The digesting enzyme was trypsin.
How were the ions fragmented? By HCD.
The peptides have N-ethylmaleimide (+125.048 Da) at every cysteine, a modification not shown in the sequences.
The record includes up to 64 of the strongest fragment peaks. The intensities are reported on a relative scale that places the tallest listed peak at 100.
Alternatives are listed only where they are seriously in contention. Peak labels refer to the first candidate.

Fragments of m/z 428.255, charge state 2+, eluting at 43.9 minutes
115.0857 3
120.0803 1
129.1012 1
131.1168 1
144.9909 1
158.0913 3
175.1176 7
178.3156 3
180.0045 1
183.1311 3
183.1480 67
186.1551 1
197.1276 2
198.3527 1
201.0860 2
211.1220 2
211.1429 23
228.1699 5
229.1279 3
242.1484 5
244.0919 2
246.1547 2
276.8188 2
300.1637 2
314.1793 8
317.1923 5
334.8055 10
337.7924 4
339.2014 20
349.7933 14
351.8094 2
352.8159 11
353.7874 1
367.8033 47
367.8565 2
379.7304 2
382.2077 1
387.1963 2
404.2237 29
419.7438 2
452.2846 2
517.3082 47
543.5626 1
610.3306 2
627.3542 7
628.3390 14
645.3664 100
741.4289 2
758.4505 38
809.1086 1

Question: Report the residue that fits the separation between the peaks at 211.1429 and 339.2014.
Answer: Here the gap is 128.0585, a match for glutamine (Q) with its residue mass of 128.0586.

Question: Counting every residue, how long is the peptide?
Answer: It contains 8 residues.

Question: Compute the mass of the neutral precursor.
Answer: By the relation M = (m/z − 1.00728) × 2, M is 854.495 Da.

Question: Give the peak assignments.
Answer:
158.0913  y1-NH3
175.1176  y1
183.1480  a2
211.1429  b2
229.1279  y2-NH3
242.1484  int LQ
246.1547  y2
300.1637  y3-NH3
314.1793  y6-H2O++
317.1923  y3
339.2014  b3
379.7304  y7++
387.1963  y4-NH3
404.2237  y4
419.7438  parent-NH3++
452.2846  b4
517.3082  y5
627.3542  y6-H2O
628.3390  y6-NH3
645.3664  y6
741.4289  y7-NH3
758.4505  y7

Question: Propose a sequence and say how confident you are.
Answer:
1. PLQISAAR (confidence 0.99)

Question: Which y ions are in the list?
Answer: y1, y2, y3, y4, y5, y6 and y7.